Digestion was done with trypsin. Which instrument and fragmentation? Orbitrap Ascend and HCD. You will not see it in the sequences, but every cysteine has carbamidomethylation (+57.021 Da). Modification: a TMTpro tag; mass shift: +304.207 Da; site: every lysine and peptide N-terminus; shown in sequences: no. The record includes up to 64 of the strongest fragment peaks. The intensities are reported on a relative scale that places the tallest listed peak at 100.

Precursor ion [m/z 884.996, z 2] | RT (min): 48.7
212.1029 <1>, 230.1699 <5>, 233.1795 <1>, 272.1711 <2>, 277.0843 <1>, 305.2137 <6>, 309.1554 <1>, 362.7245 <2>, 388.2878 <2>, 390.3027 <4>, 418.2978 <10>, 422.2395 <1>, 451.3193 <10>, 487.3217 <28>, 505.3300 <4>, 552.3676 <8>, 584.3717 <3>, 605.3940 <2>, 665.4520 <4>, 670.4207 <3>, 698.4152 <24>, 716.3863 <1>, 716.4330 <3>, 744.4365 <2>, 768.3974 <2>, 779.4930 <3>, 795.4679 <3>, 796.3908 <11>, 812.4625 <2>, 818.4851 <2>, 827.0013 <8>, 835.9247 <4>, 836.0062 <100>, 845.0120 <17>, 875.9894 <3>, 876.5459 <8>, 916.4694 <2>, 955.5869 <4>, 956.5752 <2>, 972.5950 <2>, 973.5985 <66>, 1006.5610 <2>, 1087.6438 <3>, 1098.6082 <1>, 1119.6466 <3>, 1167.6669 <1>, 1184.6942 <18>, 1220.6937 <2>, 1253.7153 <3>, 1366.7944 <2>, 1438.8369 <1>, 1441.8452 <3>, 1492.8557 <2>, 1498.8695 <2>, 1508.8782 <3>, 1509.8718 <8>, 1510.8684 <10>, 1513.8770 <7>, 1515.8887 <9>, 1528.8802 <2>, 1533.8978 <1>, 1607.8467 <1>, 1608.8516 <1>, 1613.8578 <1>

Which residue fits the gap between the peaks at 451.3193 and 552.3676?
Between the peaks lies a gap of 101.0483, matching threonine (T), for which the residue mass is 101.0477.

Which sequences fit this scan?
LS[+79.9663]PNPPNLTK
Confidence: 99%
Lower-ranked matches: -

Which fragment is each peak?
int. PN 212.10, intact tag 305.21, int. PNP 309.16, a1 390.30, b1 418.30, int. PPNL 422.24, y1 451.32, b2-H3PO4 487.32, y2 552.37, b3-H3PO4 584.37, y3 665.45, b4-H3PO4 698.42, a4 768.40, y4 779.49, b5-H3PO4 795.47, b4 796.39, precursor-H3PO4^2 836.01, precursor-H2O^2 875.99, y5 876.55, y6-H2O 955.59, y6-NH3 956.58, y6 973.60, b7-H3PO4 1006.56, y7 1087.64, b8-H3PO4 1119.65, y8-NH3 1167.67, y8 1184.69, b9-H3PO4 1220.69, y9-H3PO4 1253.72

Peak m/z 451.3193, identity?
m/z 451.3193 is assigned as y1, that is, the last residue (K), charge 1+.

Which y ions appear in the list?
y1, y2, y3, y4, y5, y6, y7 and y8.